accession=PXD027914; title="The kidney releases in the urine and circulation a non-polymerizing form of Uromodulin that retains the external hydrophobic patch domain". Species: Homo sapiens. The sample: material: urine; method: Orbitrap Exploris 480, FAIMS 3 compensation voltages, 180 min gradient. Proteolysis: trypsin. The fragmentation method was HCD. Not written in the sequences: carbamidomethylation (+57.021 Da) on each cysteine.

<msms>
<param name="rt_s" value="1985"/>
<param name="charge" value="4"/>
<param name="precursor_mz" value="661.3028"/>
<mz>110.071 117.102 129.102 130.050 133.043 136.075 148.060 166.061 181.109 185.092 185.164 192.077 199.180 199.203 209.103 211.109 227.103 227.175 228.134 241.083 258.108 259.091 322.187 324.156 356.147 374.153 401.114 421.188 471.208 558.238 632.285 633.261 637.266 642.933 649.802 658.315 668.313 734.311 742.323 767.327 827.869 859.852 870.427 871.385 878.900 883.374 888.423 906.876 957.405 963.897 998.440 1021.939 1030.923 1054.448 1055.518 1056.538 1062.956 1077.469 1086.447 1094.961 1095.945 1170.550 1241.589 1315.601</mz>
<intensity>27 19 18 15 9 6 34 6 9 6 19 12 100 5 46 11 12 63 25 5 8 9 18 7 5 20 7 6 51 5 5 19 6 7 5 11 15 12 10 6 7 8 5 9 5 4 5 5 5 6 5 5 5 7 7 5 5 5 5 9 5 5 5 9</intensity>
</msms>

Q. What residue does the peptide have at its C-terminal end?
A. Glutamate, symbol E.

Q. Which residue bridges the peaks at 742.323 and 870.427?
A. The gap equals 128.104 and corresponds to lysine (K), which has a residue mass of 128.095.

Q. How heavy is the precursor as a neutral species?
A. Computed: 2641.182 Da. Method: (m/z − 1.00728) × 4.

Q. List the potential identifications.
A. LLVQECM[+15.9949]VHDCADGKKPSSPPEE - 98%

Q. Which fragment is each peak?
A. {"110.071": "immonium H", "130.050": "y1-H2O", "133.043": "immonium C(cam)", "148.060": "y1", "185.092": "int PS", "199.180": "a2", "227.103": "int PE", "227.175": "b2", "228.134": "int VQ", "258.108": "int QE", "259.091": "y2-H2O", "324.156": "int PPE", "356.147": "y3-H2O", "374.153": "y3", "471.208": "y4", "558.238": "y5", "742.323": "y7", "870.427": "y8", "1055.518": "y10", "1062.956": "y19-CH4SO++", "1086.447": "y19-NH3++", "1094.961": "y19++", "1170.550": "y11", "1241.589": "b10"}

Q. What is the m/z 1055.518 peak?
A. The ion observed at m/z 1055.518 is y10. It represents the last 10 residues (GKKPSSPPEE), charge 1+.

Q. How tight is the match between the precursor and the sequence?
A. A theoretical m/z of 661.3028 puts the error at 0.0 ppm.

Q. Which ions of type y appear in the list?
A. y1, y3, y4, y5, y7, y8, y10, y11 and y19.

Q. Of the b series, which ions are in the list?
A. b2 and b10.